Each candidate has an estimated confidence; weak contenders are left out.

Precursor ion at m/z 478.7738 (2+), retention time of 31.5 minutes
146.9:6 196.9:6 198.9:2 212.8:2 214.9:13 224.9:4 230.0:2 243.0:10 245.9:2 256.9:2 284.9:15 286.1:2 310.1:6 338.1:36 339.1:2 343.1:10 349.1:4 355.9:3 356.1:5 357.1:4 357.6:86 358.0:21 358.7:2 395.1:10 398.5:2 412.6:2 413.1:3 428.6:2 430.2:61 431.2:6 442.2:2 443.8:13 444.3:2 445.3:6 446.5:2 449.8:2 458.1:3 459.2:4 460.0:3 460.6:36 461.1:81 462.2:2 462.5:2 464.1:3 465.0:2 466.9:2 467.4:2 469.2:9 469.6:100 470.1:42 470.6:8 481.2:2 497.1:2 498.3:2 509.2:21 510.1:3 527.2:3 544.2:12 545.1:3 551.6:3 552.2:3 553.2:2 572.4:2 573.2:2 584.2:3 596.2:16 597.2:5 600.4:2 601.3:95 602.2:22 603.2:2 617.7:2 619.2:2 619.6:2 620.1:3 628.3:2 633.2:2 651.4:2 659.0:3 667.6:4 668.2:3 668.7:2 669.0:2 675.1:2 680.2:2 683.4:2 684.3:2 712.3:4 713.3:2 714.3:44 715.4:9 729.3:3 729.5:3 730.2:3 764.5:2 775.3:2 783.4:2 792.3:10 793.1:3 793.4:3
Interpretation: EILGNSPVK
Confidence in the match: almost certain, 99%
Other possibilities: none
Monoisotopic mass: 955.5338 Da
Precursor mass error: -0.8 ppm
Intensity explained: 58%
Backbone bonds with an ion: 5 of 8
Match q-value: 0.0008
Observed mass: 955.533 Da
Order not shown by the fragments: E1-I2, P7-K9
Identified fragments: 214.9 = a2; 243.0 = b2; 338.1 = b3-H2O; 343.1 = y3; 356.1 = b3; 357.6 = y7^2; 395.1 = b4-H2O; 430.2 = y4; 431.2 = y4 13C; 469.6 = parent-H2O^2; 509.2 = b5-H2O; 544.2 = y5; 545.1 = y5 13C; 584.2 = y6-NH3; 596.2 = b6-H2O; 601.3 = y6; 602.2 = y6 13C; 714.3 = y7; 715.4 = y7 13C; 792.3 = b8-H2O

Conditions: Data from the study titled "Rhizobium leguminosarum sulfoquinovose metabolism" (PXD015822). The origin of the sample is Rhizobium cf. leguminosarum. Experimental condition: material: whole cell lysate; treatment: sulfoquinovose. The digestion used trypsin. Acquisition: CID on LTQ Orbitrap Elite. Fragment tolerance: 0.5 m/z.